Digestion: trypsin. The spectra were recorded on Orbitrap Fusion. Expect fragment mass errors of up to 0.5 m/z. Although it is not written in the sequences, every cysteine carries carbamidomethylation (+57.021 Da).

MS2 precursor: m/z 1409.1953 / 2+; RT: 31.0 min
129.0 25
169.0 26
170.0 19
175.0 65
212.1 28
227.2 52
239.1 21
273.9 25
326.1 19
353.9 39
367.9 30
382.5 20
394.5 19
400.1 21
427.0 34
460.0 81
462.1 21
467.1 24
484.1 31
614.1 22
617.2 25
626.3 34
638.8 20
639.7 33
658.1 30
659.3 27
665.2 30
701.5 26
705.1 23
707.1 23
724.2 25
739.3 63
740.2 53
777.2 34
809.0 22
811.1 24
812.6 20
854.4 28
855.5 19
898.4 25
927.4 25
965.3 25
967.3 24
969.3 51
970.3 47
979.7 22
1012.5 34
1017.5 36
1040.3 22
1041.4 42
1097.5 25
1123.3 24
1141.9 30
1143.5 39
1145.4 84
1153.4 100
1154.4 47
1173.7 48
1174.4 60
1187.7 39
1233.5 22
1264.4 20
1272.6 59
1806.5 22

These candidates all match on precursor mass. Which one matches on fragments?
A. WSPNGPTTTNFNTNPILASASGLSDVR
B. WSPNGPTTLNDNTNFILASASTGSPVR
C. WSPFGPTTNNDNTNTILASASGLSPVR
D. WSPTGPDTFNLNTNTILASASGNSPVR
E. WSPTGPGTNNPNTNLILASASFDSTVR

E: WSPTGPGTNNPNTNLILASASFDSTVR. Number of matched b and y ions: 5 for A, 5 for B, 3 for C, 6 for D and 15 for E.

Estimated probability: 99%
Peaks accounted for: {"175.0": "y1", "273.9": "b2 or y2", "462.1": "y4", "626.3": "b6", "665.2": "b7-18", "707.1": "y6-17", "724.2": "y6", "811.1": "y7", "898.4": "b9", "969.3": "y9", "1012.5": "b10", "1017.5": "y19(2+)", "1040.3": "y10", "1145.4": "y22(2+)", "1153.4": "y11", "1154.4": "y11 M+1", "1173.7": "y23(2+)", "1272.6": "y25(2+)"}